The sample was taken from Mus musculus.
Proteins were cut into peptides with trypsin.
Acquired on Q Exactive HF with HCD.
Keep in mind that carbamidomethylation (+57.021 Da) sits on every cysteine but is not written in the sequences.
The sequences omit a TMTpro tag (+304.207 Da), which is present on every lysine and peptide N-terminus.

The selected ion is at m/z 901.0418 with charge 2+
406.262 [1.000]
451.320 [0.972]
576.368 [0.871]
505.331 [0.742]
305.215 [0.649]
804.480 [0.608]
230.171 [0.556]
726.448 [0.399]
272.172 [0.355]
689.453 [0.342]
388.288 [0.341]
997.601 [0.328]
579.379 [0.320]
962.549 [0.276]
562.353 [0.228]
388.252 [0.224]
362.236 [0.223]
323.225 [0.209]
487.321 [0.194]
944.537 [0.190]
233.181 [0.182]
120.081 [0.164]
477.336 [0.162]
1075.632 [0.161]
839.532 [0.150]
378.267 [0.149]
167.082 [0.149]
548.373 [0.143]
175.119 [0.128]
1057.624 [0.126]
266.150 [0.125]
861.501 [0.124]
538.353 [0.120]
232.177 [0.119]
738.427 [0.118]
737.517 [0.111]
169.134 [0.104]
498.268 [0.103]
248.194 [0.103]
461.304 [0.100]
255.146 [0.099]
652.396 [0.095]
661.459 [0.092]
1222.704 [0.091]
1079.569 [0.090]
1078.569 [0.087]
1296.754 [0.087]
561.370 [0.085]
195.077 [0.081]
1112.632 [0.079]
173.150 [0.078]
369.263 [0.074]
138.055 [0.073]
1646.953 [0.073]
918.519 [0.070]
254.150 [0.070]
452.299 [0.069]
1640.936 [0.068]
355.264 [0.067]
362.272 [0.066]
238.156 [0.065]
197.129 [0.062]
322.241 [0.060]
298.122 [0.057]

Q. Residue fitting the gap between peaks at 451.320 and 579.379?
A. A difference of 128.059 is observed; it matches glutamine (Q), residue mass 128.059.

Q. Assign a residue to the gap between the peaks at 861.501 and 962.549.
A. Gap 101.048: threonine (T), residue mass 101.048.

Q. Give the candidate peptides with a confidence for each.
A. TVALDGTLFQK
Estimated probability: 99%

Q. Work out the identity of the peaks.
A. 120.08 = immonium F, 305.22 = tag ion, 378.27 = a1, 406.26 = b1, 451.32 = y1, 477.34 = a2, 487.32 = b2-H2O, 505.33 = b2, 548.37 = a3, 561.37 = y2-H2O, 562.35 = y2-NH3, 576.37 = b3, 579.38 = y2, 661.46 = a4, 689.45 = b4, 726.45 = y3, 804.48 = b5, 839.53 = y4, 861.50 = b6, 944.54 = b7-H2O, 962.55 = b7, 997.60 = y6, 1057.62 = b8-H2O, 1075.63 = b8, 1112.63 = y7, 1222.70 = b9, 1296.75 = y9

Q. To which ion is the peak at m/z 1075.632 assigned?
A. The peak at m/z 1075.632 is assigned to b8, which represents the first 8 residues (TVALDGTL), charge 1+.

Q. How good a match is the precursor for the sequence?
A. Theoretical m/z = 901.0394, thus error = +2.7 ppm.

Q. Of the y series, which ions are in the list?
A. y1, y2, y3, y4, y6, y7 and y9.

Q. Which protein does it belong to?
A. Structural maintenance of chromosomes protein 1A (Smc1a, Q9CU62), residues 638 to 648.